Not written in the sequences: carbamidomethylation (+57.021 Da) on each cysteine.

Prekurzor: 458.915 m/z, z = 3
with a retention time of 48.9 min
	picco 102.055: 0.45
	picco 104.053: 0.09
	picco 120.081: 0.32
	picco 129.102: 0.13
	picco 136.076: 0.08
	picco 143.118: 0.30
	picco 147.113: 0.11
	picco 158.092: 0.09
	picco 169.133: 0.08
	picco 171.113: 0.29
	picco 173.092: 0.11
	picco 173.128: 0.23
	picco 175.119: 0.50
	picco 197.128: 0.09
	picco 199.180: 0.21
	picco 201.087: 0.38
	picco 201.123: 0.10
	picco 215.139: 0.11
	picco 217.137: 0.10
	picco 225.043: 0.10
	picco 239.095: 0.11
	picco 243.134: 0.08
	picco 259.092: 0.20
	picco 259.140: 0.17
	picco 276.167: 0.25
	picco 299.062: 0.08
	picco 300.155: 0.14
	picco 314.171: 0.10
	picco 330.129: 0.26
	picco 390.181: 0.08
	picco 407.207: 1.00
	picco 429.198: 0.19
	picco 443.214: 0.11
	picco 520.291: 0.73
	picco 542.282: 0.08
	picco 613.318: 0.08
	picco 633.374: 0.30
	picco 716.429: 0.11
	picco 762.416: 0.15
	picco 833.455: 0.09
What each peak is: 407.207 y(3); 520.291 y(4); 175.119 y(1); 102.055 imm. E; 201.087 int AE; 143.118 a(2); 633.374 y(5); 171.113 b(2); 330.129 int AEE; 276.167 y(2); 259.092 int EE; 429.198 b(4); 259.140 y(2)-NH3; 762.416 y(6); 300.155 b(3); 443.214 int AEEI; 173.092 int AE-CO; 215.139 int EI-CO; 314.171 int EIA; 158.092 y(1)-NH3; 104.053 imm. M; 833.455 y(7); 542.282 b(5); 613.318 b(6); 243.134 int EI; 390.181 y(3)-NH3
Proposed peptide: VAEEIAELIMTR
Conf.: 99%
Not ruled out: nothing close
Monoisotopic mass: 1373.7225 Da
Share of listed intensity explained: 78%
Bonds covered: 10 of 11
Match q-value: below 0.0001
Protein match: 7,8-dihydroneopterin aldolase (folB, B6EM13)
Protein positions: 75-86
Taxon: Aliivibrio salmonicida
Observed mass: 1373.723 Da

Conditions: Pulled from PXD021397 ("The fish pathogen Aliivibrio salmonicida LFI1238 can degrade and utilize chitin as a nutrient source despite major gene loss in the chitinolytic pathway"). The material is from Aliivibrio salmonicida LFI1238. Sample details: strain: LFI1238; medium: minimal medium with 1% beta-chitin as sole carbon source; time: mid-exponential phase. Peptides were generated by digestion with trypsin. Run on Q Exactive, fragmented with HCD.